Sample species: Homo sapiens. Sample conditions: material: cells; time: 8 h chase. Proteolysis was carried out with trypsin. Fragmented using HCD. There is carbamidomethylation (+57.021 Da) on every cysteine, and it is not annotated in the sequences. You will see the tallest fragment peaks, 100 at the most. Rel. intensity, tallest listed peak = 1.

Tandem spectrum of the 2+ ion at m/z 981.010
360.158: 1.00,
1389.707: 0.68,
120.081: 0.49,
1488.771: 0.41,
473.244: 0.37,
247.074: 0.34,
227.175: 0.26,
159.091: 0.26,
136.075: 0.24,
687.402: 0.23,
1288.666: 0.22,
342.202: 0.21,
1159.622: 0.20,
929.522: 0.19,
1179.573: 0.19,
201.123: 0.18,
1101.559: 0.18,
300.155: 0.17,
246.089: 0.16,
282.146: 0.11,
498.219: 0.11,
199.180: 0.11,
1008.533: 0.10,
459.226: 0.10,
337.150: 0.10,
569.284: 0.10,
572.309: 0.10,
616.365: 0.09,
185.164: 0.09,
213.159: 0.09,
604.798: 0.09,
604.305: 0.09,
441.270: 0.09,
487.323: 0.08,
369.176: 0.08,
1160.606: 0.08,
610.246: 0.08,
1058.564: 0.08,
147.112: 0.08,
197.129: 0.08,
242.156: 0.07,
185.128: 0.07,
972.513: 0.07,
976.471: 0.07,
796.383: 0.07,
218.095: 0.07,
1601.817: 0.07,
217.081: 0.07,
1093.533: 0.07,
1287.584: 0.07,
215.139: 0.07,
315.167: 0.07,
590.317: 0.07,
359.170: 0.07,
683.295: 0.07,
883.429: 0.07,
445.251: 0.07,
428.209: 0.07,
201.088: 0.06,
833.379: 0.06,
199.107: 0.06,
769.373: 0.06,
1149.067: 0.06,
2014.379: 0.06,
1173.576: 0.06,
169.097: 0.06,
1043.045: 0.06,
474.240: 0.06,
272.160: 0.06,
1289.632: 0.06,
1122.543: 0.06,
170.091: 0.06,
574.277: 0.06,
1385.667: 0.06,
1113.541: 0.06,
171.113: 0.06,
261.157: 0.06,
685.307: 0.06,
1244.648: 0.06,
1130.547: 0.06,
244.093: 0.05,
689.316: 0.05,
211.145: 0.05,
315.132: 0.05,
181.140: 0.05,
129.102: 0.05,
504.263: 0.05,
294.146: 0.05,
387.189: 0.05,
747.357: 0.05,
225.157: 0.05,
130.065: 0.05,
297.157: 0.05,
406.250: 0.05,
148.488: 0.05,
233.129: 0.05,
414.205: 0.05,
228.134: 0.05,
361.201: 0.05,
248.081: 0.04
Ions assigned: 129.102 -> y(1)-H2O; 147.112 -> y(1); 247.074 -> b(2); 315.132 -> int. AEN; 342.202 -> int. DIL; 360.158 -> b(3); 428.209 -> int. LAEN; 441.270 -> int. DILV; 473.244 -> b(4); 487.323 -> y(4); 572.309 -> b(5); 616.365 -> y(5); 687.402 -> y(6); 929.522 -> y(8); 1058.564 -> y(9); 1159.622 -> y(10); 1288.666 -> y(11); 1389.707 -> y(12); 1488.771 -> y(13)
Interpretation: MDILVTETEELAENILK 0.99
Mods: none
Formula: C85H145N19O31S
Calculated mass: 1960.0075 Da
Intensity explained: 40%
Source protein: HAUS augmin-like complex subunit 2 (HAUS2, Q9NVX0)
Position in protein: 173-189